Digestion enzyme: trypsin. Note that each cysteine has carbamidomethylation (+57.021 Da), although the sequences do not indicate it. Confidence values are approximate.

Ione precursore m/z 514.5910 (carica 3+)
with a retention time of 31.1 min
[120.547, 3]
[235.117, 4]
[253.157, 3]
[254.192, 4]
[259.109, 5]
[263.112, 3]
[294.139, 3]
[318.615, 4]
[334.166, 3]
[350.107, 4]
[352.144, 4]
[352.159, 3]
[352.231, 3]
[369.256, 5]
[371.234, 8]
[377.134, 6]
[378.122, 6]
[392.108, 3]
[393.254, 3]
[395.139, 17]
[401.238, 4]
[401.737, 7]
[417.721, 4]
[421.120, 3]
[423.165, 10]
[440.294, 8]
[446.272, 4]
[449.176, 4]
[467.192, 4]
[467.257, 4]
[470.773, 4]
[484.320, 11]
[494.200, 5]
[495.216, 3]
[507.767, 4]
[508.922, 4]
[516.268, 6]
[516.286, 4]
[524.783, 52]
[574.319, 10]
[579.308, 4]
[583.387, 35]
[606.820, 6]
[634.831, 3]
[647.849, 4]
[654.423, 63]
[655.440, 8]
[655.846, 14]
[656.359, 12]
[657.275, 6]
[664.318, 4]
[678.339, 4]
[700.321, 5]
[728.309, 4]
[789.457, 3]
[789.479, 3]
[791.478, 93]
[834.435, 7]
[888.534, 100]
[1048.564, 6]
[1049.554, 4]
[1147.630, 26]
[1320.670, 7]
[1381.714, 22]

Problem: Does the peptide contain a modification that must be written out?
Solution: No, there is none to report.

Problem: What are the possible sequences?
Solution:
1) CAYVCPHAVIRPV (very high, 99%)

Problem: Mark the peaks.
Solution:
int(PH) 235.117
int(VIR) 369.256
y3 371.234
b3 395.139
int(YVC) 423.165
int(AVIR) 440.294
y4 484.320
b4 494.200
precursor-NH3^3 508.922
y9-NH3^2 516.268
y9^2 524.783
y10^2 574.319
y5 583.387
y6 654.423
y11^2 655.846
b11^2 664.318
y7 791.478
y8 888.534
y9 1048.564
y10 1147.630
y12 1381.714